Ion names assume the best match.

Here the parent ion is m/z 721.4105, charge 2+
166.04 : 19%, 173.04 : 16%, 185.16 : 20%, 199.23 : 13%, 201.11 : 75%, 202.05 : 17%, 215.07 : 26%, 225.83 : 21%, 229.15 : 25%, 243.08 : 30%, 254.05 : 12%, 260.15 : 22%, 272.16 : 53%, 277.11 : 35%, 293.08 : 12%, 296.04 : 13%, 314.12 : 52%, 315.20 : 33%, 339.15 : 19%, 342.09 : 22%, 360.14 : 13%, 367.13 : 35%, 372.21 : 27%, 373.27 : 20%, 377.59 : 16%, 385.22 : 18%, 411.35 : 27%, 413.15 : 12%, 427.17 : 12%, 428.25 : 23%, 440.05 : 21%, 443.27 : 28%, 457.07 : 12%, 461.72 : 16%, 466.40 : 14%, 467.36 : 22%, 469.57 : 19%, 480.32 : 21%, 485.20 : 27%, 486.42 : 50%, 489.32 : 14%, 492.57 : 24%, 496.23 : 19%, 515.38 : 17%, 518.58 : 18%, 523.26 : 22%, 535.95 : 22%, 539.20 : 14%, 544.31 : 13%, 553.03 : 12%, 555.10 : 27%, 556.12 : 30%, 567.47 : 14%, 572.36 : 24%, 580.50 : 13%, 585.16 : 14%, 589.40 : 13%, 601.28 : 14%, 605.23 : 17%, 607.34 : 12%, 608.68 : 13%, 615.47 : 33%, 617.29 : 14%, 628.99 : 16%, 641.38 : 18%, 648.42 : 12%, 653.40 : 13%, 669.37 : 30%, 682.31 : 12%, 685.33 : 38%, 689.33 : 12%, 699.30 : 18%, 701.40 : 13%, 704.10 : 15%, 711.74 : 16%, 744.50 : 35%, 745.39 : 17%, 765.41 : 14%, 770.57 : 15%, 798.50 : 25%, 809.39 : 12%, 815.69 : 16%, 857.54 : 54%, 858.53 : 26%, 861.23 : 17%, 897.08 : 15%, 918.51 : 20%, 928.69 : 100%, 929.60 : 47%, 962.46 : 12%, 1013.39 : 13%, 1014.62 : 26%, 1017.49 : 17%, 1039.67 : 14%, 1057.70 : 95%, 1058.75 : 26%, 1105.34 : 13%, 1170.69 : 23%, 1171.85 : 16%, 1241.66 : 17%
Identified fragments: y2 at 260.15; y4 at 486.42; y5 at 615.47; y6 at 744.50; y7 at 857.54; y8 at 928.69; y9 at 1057.70; y10 at 1170.69; y11 at 1241.66; b2 at 201.11; b3 at 272.16; b4 at 385.22; y9-H2O at 1039.67; b5-H2O at 496.23; y6 iso1 at 745.39; y7 iso1 at 858.53; y8 iso1 at 929.60; y9 iso1 at 1058.75; y10 iso1 at 1171.85
Proposed sequence: EAALEAIEEILIK, secure
Modified residues: none
Formula: C65H112N14O22
Matched intensity: 32%
Cleavages seen: 9 of 12
Precursor neutral mass: 1440.806 Da
Residues whose order the peaks leave open: E1-A2, I12-K13

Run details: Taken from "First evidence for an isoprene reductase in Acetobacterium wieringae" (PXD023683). Conditions of this sample: organism: enrichment culture (Acetobacterium wieringae and Comamonas sp.); material: cells; medium: H2/bicarbonate minimal medium; treatment: isoprene; time: 10 days. Proteolysis: trypsin. Mass spectrometer Orbitrap Fusion Lumos, fragmentation HCD. Expect fragment mass errors of up to 0.5 m/z.